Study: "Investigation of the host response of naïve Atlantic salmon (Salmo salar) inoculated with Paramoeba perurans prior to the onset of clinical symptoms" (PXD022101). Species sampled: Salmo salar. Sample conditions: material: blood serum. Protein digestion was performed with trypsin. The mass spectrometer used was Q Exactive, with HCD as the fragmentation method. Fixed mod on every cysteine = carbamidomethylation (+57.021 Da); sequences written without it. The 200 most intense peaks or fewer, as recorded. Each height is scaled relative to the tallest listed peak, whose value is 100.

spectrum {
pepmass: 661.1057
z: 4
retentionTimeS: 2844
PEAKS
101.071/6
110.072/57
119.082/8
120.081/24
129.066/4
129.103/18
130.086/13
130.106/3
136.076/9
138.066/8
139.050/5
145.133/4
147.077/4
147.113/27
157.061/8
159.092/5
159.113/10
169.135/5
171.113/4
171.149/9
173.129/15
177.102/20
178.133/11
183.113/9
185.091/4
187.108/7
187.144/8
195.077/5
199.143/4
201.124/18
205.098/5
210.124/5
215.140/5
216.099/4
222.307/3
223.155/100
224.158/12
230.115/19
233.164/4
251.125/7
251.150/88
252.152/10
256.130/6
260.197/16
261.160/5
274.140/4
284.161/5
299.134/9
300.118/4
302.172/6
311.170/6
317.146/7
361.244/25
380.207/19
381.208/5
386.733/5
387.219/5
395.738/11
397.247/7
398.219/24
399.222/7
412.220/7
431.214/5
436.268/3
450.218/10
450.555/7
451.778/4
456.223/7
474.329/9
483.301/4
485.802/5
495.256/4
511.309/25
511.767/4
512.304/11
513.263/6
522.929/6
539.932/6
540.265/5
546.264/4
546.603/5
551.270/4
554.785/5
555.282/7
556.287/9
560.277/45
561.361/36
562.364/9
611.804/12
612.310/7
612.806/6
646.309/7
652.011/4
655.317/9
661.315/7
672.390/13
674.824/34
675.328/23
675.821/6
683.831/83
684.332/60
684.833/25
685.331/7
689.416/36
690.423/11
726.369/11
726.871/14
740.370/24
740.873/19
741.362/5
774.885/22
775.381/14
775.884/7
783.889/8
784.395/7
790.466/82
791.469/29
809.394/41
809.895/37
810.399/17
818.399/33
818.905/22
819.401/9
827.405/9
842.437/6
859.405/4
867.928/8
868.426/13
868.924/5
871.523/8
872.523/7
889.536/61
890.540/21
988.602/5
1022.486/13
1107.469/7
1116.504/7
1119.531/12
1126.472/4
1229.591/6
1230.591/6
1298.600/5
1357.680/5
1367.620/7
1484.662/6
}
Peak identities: 101.071: Q immonium, 110.072: H immonium, 120.081: F immonium, 129.103: y1-H2O, 130.086: y1-NH3, 130.106: y1-H2O isotope, 147.113: y1, 159.113: internal-SV-CO, 171.113: internal-GI, 171.149: internal-VV-CO, 173.129: internal-IS-CO, 183.113: internal-IS-H2O, 187.108: internal-SV, 187.144: internal-LT-CO, 199.143: internal-VV, 201.124: internal-IS, 215.140: internal-LT, 216.099: internal-QS, 223.155: a2, 224.158: a2 isotope, 230.115: internal-TQ, 233.164: internal-IF-CO, 251.150: b2, 252.152: b2 isotope, 256.130: internal-SSV-H2O, 260.197: y2, 261.160: internal-IF, 274.140: internal-SSV, 284.161: internal-SLT-H2O, 299.134: internal-TQS-H2O, 302.172: internal-SLT, 317.146: internal-TQS, 361.244: y3, 380.207: b3-H2O, 381.208: b3-H2O isotope, 386.733: y7-H2O^2, 387.219: y7-NH3^2, 395.738: y7^2, 398.219: b3, 399.222: b3 isotope, 436.268: y8-H2O^2, 456.223: b12^3, 474.329: y4, 485.802: y9-H2O^2, 522.929: b14^3, 554.785: b9^2, 555.282: b9^2 isotope, 561.361: y5, 562.364: y5 isotope, 611.804: b10^2, 612.310: b10^2 isotope, 612.806: b10^2 2nd isotope, 646.309: b11-H2O^2, 655.317: b11^2, 672.390: y6-NH3, 674.824: b12-H2O^2, 675.328: b12-H2O^2 isotope, 683.831: b12^2, 684.332: b12^2 isotope, 684.833: b12^2 2nd isotope, 685.331: b12^2 3rd isotope, 689.416: y6, 690.423: y6 isotope, 740.370: b13^2, 740.873: b13^2 isotope, 774.885: b14-H2O^2, 775.381: b14-H2O^2 isotope, 775.884: b14-H2O^2 2nd isotope, 783.889: b14^2, 784.395: b14^2 isotope, 790.466: y7, 791.469: y7 isotope, 818.399: b15-H2O^2, 818.905: b15-H2O^2 isotope, 819.401: b15-H2O^2 2nd isotope, 827.405: b15^2, 867.928: b16-H2O^2, 868.426: b16-NH3^2, 868.924: b16-NH3^2 isotope, 871.523: y8-H2O, 872.523: y8-H2O isotope, 889.536: y8, 890.540: y8 isotope, 988.602: y9
What it could be:
  HIFLPFSHENSGISSVVTQSLTLK: near certain, 99%
PTMs: none
Molecular formula: C120H189N31O36
Error: +1.0 ppm
Intensity explained: 73%
From protein: Apolipoprotein B-100 (apoba, A0A1S3SQ44)
Observed mass: 2640.394 Da
Order not fixed by the main ion series: H1-I2, L4-E9